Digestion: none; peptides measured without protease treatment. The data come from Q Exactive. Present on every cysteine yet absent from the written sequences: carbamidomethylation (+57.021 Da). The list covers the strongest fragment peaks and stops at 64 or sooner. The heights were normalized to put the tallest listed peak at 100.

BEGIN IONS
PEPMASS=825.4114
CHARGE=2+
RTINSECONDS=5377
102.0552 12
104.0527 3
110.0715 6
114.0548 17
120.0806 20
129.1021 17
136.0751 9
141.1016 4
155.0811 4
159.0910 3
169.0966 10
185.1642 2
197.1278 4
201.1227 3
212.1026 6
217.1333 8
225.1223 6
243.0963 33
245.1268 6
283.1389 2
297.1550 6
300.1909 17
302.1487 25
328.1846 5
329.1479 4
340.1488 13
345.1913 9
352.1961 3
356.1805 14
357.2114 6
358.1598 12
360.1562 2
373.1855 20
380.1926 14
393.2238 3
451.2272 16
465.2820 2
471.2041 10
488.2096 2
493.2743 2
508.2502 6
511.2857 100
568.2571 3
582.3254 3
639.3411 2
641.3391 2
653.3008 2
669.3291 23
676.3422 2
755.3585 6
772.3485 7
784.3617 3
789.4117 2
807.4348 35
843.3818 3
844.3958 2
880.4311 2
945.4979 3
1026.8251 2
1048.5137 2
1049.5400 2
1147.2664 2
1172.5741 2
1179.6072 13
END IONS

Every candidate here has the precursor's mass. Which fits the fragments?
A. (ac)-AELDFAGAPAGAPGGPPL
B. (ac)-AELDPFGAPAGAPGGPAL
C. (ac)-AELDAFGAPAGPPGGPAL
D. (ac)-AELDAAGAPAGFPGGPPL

Answer: B
For the b and y ions, the match counts are 5 for A, 14 for B, 8 for C and 5 for D.

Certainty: almost certain
What each peak is: 102.06 is imm(E) | 114.05 is b1 | 120.08 is imm(F) | 141.10 is internal-AP-CO | 155.08 is internal-PG | 169.10 is internal-AP | 212.10 is internal-PGG | 217.13 is internal-PF-CO | 243.10 is b2 | 245.13 is internal-PF | 283.14 is internal-GAPG | 297.16 is internal-GAPA | 300.19 is y3 | 302.15 is internal-PFG | 328.18 is a3 | 340.15 is internal-ELD-H2O | 356.18 is b3 | 357.21 is y4 | 358.16 is internal-ELD | 360.16 is internal-DPF | 373.19 is internal-PFGA | 380.19 is internal-PGGPA | 451.23 is internal-PAGAPG | 471.20 is b4 | 511.29 is y6 | 568.26 is b5 | 582.33 is y7 | 639.34 is y8 | 772.35 is b7 | 807.43 is y10 | 843.38 is b8 | 1179.61 is y14